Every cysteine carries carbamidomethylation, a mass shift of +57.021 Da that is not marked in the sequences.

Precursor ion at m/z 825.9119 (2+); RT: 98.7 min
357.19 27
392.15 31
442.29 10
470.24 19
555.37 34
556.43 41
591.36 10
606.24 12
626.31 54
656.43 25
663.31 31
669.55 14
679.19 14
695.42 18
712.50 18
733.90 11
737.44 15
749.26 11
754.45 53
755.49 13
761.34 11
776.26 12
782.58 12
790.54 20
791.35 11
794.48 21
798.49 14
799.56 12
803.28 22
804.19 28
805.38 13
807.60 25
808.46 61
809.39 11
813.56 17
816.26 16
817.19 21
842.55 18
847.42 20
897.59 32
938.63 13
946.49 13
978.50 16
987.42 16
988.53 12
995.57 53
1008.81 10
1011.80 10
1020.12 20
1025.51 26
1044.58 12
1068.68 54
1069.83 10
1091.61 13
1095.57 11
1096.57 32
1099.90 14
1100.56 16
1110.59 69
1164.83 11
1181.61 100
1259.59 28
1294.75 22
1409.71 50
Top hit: LQDIADGLAQAYNMK
Probability correct: 99%
Runners-up: none
PTMs: none
Explained intensity: 57%
Backbone bonds with an ion: 10 of 14
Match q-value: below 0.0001
Protein's organism: Staphylococcus aureus
Measured neutral mass: 1649.809 Da
Assignments: b3 at 357.19, y3 at 392.15, a4 at 442.29, b4 at 470.24, y4 at 555.37, y11++ at 591.36, y5 at 626.31, b6 at 656.43, b7-H2O at 695.42, y6 at 754.45, y6 isotope at 755.49, a8 at 798.49, b8-H2O at 808.46, b8-H2O isotope at 809.39, parent-H2O++ at 817.19, b9 at 897.59, y8 at 938.63, y9-NH3 at 978.50, y9 at 995.57, b10 at 1025.51, b11 at 1096.57, y10 at 1110.59, y11 at 1181.61, b12 at 1259.59, y12 at 1294.75, y13 at 1409.71

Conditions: Species of origin: Staphylococcus aureus subsp. aureus str. Newman. Experimental condition: strain: Newman; material: cells; medium: chemically defined medium without methionine; treatment: methionine addition after methionine deprivation; dose: 10 mM methionine; time: 240 min after methionine addition; method: Orbitrap Elite, label-free. Digestion enzyme: trypsin. Which fragmentation method? CID. Expect fragment mass errors of up to 0.5 m/z.